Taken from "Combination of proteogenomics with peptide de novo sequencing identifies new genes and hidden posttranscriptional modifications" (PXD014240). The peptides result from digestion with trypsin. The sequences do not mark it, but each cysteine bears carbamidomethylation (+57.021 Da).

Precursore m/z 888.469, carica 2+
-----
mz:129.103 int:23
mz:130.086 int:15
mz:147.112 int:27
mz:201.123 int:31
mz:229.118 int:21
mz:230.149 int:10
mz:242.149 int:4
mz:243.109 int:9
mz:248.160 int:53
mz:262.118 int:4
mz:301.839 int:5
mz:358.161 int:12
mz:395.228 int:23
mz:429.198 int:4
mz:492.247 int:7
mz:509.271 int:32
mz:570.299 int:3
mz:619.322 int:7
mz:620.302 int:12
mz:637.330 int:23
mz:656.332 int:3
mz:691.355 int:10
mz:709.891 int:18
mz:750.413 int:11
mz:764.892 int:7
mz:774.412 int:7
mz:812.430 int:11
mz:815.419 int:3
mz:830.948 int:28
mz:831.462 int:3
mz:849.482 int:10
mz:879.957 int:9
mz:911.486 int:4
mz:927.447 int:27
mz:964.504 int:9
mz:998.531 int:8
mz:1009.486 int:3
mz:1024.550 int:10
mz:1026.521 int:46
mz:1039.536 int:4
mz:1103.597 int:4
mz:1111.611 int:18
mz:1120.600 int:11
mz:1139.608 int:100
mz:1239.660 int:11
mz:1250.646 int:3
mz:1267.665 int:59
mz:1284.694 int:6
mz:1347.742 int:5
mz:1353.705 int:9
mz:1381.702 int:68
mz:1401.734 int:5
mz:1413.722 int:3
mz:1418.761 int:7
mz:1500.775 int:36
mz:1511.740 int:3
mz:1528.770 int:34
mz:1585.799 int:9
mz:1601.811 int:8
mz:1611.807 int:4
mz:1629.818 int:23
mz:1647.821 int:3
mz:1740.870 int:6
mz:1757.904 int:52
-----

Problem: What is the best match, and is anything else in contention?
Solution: DLEANLRDVIQNFTK
Confidence in the match: 99%

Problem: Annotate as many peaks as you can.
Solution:
147.112	y1
248.160	y2
395.228	y3
509.271	y4
637.330	y5
750.413	y6
849.482	y7
964.504	y8
1120.600	y9
1347.742	y11
1418.761	y12
709.891	y12^2+
774.412	y13^2+
830.948	y14^2+
229.118	b2
358.161	b3
429.198	b4
656.332	b6
812.430	b7
927.447	b8
1026.521	b9
1139.608	b10
570.299	b10^2+
1267.665	b11
1381.702	b12
691.355	b12^2+
1528.770	b13
764.892	b13^2+
1629.818	b14
815.419	b14^2+
129.103	y1-H2O
130.086	y1-NH3
230.149	y2-H2O
492.247	y4-NH3
619.322	y5-H2O
620.302	y5-NH3
831.462	y7-H2O
1103.597	y9-NH3
1401.734	y12-NH3
1009.486	b9-NH3
1250.646	b11-NH3
1511.740	b13-NH3
1611.807	b14-H2O
201.123	a2
998.531	a9
1111.611	a10
1239.660	a11
1353.705	a12
1500.775	a13
879.957	p-NH3^2+
242.149	IQ internal
243.109	QN internal
262.118	NF internal

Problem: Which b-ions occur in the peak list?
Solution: b2, b3, b4, b6, b7, b8, b9, b10, b11, b12, b13 and b14.